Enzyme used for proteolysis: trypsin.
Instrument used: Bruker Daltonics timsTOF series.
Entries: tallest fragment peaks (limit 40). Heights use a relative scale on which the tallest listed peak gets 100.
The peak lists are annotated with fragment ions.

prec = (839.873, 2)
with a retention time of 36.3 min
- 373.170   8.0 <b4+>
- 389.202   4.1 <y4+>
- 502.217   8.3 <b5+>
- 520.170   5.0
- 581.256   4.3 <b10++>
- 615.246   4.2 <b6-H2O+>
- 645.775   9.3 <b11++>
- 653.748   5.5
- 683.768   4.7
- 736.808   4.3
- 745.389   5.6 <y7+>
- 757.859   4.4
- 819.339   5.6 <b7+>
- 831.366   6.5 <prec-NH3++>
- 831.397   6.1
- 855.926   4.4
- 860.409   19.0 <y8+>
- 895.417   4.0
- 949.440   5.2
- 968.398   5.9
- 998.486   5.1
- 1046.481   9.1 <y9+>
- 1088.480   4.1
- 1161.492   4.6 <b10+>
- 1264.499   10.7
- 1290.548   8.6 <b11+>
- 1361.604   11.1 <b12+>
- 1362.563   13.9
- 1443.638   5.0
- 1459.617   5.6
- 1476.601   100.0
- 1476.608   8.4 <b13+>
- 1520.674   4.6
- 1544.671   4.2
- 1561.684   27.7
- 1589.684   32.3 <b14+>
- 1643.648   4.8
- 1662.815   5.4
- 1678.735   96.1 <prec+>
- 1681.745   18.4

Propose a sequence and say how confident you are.
IGSDEMWDRAEADLA
Match probability: 0.99

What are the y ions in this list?
y4, y7, y8 and y9.